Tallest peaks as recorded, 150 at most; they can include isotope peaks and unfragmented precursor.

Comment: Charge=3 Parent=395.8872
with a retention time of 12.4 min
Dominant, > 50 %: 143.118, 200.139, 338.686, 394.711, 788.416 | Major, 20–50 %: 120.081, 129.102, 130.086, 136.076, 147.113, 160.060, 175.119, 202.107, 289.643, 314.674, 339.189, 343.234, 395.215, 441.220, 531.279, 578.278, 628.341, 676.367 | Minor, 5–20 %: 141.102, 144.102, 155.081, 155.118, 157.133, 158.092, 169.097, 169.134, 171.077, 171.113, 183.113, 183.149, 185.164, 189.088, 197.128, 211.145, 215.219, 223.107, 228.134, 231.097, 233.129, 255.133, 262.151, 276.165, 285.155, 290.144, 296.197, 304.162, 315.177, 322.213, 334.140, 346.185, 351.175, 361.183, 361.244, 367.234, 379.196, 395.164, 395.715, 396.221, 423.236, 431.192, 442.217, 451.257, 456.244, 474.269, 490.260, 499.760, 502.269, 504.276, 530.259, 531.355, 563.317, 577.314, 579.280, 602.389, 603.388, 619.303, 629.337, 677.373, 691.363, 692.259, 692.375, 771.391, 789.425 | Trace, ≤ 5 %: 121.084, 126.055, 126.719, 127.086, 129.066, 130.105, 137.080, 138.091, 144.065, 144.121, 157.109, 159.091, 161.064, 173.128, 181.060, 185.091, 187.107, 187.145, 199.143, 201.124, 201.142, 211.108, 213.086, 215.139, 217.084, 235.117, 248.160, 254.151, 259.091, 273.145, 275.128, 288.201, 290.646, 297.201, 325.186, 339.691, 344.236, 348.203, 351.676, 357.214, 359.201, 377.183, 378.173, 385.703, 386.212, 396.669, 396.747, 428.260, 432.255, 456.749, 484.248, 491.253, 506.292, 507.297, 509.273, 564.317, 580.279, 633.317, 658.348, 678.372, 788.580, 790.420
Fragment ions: 175.12 (y_1 +R), 304.16 (y_2 +E), 441.22 (y_3 +H), 578.28 (y_4 +H), 289.64 (y_4²⁺), 691.36 (y_5 +L), 346.19 (y_5²⁺), 788.42 (y_6 +P), 451.26 (y_7²⁺ +I), 339.19 (y_8³⁺ +N), 171.11 (b_2 +GL), 285.16 (b_3 +N), 157.11 (y_1-H2O), 158.09 (y_1-NH3), 771.39 (y_6-NH3), 385.70 (y_6-H2O²⁺), 499.76 (y_8-NH3²⁺), 143.12 (a_2), 325.19 (NIP internal), 348.20 (PLH internal), 144.12 (a_2 13C), 290.14 (y_4²⁺ 13C), 290.65 (y_4²⁺ 13C2), 579.28 (y_4 13C), 580.28 (y_4 13C2), 789.43 (y_6 13C)
Peptide: GLNIPLHHER (confidence 99%)
Chemical formula: C52H84N18O14
Theoretical neutral mass: 1184.6414 Da
Share of listed intensity explained: 29%
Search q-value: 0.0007
Species: Mus musculus
Neutral mass: 1184.640 Da

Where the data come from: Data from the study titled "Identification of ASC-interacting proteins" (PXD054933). The biological source of the sample is Mus musculus. Recorded for this sample: material: bone marrow-derived macrophages; genotype: Asc knockout; treatment: LPS plus ATP; dose: LPS 500 ng/mL, ATP 5 mM; extract: anti-ASC immunoprecipitation. The proteins had been digested by trypsin. Data were collected with HCD fragmentation on Q Exactive HF.